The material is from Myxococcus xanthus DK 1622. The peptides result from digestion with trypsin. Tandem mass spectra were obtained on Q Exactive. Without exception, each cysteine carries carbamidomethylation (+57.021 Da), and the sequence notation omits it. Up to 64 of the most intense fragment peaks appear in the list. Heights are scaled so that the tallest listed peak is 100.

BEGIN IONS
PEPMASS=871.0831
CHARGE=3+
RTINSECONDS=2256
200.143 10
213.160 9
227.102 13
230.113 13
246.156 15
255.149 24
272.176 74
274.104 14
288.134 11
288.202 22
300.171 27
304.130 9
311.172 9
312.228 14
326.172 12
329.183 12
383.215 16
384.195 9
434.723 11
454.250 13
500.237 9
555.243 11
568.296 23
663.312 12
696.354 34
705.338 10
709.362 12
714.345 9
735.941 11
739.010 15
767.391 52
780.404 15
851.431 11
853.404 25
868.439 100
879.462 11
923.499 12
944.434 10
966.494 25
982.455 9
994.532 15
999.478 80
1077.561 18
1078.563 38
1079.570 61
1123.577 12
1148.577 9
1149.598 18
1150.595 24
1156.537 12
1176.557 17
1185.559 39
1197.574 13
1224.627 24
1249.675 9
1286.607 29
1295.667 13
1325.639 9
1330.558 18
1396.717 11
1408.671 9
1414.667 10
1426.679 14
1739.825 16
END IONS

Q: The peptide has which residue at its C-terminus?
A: That is arginine (R).

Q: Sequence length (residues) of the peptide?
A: Number of residues: 22.

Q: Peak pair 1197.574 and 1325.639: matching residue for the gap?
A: The difference is 128.065, which corresponds to glutamine (Q), residue mass 128.059.

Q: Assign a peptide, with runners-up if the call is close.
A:
  WLEDEKAPEVQTWMTAQNAHAR - very strong

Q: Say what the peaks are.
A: 227.10 (int. PE), 230.11 (int. QT), 246.16 (y2), 272.18 (a2), 288.13 (int. TW), 300.17 (b2), 304.13 (int. MTA), 311.17 (int. EKA-H2O), 326.17 (int. PEV), 329.18 (int. EKA), 383.22 (y3), 384.20 (y7^2), 434.72 (y8^2), 454.25 (y4), 500.24 (y9^2), 568.30 (y5), 696.35 (y6), 705.34 (b12-NH3^2), 767.39 (y7), 868.44 (y8), 982.46 (y9-NH3), 999.48 (y9), 1156.54 (y20^2), 1185.56 (y10), 1197.57 (b10), 1286.61 (y11), 1325.64 (b11), 1408.67 (b12-H2O), 1414.67 (y12), 1426.68 (b12), 1739.83 (y15)

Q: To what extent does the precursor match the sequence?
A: The theoretical value, m/z 871.0834, yields a relative error of -0.4 ppm.

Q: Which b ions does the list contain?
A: b2, b10, b11 and b12.

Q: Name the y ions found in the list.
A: y2, y3, y4, y5, y6, y7, y8, y9, y10, y11, y12, y15 and y20.